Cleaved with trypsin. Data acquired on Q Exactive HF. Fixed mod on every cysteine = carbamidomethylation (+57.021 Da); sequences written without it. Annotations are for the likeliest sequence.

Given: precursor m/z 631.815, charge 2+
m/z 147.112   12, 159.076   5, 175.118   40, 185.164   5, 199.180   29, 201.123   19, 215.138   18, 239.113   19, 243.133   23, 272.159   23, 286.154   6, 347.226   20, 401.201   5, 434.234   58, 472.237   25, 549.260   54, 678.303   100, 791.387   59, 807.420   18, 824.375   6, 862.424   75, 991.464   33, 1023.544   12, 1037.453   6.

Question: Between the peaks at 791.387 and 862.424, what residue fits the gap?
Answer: With a residue mass of 71.037, alanine (A) matches the gap of 71.037.

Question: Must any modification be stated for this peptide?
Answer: None.

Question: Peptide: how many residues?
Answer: The peptide is 12 residues long.

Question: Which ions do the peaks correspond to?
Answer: 678.303 (y6+), 862.424 (y8+), 791.387 (y7+), 434.234 (y4+), 549.260 (y5+), 175.118 (y1+), 991.464 (y9+), 472.237 (b5+), 243.133 (int. LE), 272.159 (b3+), 215.138 (int. LE-CO), 159.076 (b2+), 401.201 (b4+)

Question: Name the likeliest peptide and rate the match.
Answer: TGLEAIEDATSR
How sure: 99%